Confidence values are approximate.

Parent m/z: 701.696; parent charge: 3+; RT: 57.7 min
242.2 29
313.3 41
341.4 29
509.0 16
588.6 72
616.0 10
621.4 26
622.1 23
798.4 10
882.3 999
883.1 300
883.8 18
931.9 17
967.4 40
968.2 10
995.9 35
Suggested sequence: LGAVPAMTTASEAAGKQGVESK
Match confidence: 60%
Alternative assignments: other (prob. 40%)
Measured neutral mass: 2102.066 Da
Peak identities: b3 (242.2) | a4 (313.3) | b4 (341.4) | y18+++ (588.6) | y19+++ (621.4) | y18++ (882.3) | y20++ (967.4) | y21++ (995.9)

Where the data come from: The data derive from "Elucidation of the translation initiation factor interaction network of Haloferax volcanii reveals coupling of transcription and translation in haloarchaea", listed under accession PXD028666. The origin of the sample is Haloferax volcanii. Recorded for this sample: material: cytoplasmic extract, nickel affinity eluate; extract: His6-tag co-affinity isolation, tryptic digest. Digestion: trypsin. Fragment spectra were generated by CID and measured on LTQ Orbitrap Velos. Expect fragment mass errors of up to 0.5 m/z.